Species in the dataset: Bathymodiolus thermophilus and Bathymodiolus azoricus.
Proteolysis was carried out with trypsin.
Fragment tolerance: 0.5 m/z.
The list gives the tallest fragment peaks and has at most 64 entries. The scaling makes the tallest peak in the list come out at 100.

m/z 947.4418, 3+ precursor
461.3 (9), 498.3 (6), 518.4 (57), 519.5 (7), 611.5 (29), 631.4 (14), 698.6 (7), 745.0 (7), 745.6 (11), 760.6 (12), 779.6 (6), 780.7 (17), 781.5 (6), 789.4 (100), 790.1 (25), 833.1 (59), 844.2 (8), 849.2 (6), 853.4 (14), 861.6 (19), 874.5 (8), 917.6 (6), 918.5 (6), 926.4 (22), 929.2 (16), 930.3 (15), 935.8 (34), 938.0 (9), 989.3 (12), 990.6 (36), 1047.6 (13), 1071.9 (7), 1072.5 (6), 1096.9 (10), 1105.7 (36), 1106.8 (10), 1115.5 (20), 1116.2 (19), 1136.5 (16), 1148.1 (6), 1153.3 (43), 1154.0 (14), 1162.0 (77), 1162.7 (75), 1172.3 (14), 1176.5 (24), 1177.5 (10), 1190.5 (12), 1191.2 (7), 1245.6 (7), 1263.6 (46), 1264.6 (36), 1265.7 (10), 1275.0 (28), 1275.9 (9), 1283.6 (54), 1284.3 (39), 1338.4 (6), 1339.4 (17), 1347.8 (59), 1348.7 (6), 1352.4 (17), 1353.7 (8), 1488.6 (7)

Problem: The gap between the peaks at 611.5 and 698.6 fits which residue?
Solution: Difference 87.1, in line with serine (S) (residue mass 87.0).

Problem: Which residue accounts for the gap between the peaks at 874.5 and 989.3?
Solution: Subtraction gives 114.8, which matches the residue mass of aspartate (D) (115.0).

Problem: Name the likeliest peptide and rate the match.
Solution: RIEVISYGEESPQSEM[Oxidation]DNEIGWQK (99%)

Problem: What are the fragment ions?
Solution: 461.3 y3, 498.3 b4, 518.4 y4, 519.5 y4 iso1, 611.5 b5, 631.4 y5, 698.6 b6, 745.0 b13(2+), 760.6 y6, 779.6 b14-H2O(2+), 789.4 y13(2+), 833.1 y14(2+), 853.4 b15(2+), 861.6 b7, 874.5 y7, 917.6 b16-H2O(2+), 926.4 b16(2+), 989.3 y8, 990.6 y17(2+), 1047.6 b9, 1071.9 y18(2+), 1105.7 b19(2+), 1115.5 y19(2+), 1136.5 y9, 1153.3 b20-H2O(2+), 1162.0 b20(2+), 1172.3 y20(2+), 1176.5 b10, 1177.5 b10 iso1, 1190.5 b21(2+), 1245.6 b11-H2O, 1263.6 b11, 1264.6 b11 iso1, 1283.6 b22(2+), 1347.8 b23(2+), 1352.4 y11, 1488.6 b13

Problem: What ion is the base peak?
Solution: m/z 789.4: y13(2+), the last 13 residues (PQSEMDNEIGWQK), charge 2+.

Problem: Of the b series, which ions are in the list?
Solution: b4, b5, b6, b7, b9, b10, b11, b13, b15, b16, b19, b20, b21, b22 and b23.

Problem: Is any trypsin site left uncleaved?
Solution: 1, namely after R1.

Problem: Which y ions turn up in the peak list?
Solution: y3, y4, y5, y6, y7, y8, y9, y11, y13, y14, y17, y18, y19 and y20.